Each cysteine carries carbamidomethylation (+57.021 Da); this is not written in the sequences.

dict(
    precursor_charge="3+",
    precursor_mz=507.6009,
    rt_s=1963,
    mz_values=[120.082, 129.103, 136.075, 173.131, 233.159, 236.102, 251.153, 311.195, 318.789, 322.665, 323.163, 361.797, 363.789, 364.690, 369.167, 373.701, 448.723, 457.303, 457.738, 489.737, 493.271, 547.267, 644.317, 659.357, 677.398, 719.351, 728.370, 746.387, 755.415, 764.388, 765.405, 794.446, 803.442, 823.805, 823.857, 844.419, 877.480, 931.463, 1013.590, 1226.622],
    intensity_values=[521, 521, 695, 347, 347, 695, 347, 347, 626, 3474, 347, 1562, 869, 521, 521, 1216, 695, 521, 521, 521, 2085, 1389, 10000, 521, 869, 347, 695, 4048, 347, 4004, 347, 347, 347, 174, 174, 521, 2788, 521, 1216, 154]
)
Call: HLLEPSSLPWADR
Confidence in the match: very strong
Competing matches: n/a
Mods: none | Theoretical neutral mass: 1519.7783 Da | Matched intensity: 67% | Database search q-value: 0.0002 | Order not fixed by the main ion series: H1-L2, L3-E4, W10-R13
Fragment ions:
* 644.32 = y5
* 746.39 = b7-H2O
* 764.39 = b7
* 322.67 = y5++
* 877.48 = b8
* 493.27 = b4
* 547.27 = y4
* 373.70 = b7-H2O++
* 659.36 = b6-H2O
* 844.42 = y7
* 931.46 = y8
* 251.15 = b2

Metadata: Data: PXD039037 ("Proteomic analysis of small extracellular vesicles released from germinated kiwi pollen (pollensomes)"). In terms of species, the sample is from Actinidia chinensis. Experimental condition: material: extracellular vesicles from pollen; treatment: germinated pollen; medium: germination medium (10% sucrose, boric acid, calcium nitrate). Peptides were generated by digestion with trypsin. Data were collected on TripleTOF 6600.